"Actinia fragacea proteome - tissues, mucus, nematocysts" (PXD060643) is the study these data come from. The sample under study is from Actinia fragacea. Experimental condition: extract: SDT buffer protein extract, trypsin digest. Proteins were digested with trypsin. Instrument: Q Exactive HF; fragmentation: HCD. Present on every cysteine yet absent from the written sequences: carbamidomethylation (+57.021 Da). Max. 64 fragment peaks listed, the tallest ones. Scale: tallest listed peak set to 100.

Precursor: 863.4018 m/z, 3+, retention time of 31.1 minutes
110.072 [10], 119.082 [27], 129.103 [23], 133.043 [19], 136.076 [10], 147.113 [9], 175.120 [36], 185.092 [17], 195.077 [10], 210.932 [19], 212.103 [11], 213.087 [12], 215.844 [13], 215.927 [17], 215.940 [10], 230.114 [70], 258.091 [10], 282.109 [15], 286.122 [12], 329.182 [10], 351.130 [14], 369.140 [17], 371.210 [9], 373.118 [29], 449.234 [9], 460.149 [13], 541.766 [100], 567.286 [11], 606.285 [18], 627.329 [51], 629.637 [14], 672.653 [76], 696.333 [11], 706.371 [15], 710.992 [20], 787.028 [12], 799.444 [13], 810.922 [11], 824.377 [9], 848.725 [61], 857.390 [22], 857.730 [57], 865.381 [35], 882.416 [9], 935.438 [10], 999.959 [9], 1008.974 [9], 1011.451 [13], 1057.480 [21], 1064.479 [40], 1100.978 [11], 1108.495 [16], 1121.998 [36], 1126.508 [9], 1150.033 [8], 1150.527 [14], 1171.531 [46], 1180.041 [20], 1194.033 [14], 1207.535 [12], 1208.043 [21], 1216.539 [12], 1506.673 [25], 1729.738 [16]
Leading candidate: TQVEDENLYREETREEQTYR
How sure: probable, 90%
Next best: none
PTMs: none
Molecular formula: C107H166N32O43
Share of listed intensity explained: 44%
Bond coverage: 8 of 19
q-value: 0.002
Observed mass: 2587.184 Da
Residues the ladder does not order: T1-Q2, E4-E11, T13-R14, Q17-Y19
Assigned peaks:
ion	m/z
imm. Y	136.076
y1+	175.120
b2-H2O+	212.103
b2-NH3+	213.087
b2+	230.114
b3+	329.182
y8++	541.766
y4+	567.286
y9++	606.285
y5+	696.333
y18+++	787.028
precursor-H2O+++	857.390
precursor-NH3+++	857.730
b14++	882.416
y14-NH3++	935.438
y15-NH3++	999.959
b16++	1011.451
y16-NH3++	1057.480
y17-NH3++	1121.998
y18-NH3++	1171.531
y18++	1180.041
b19++	1207.535
b19++ iso1	1208.043
b12+	1506.673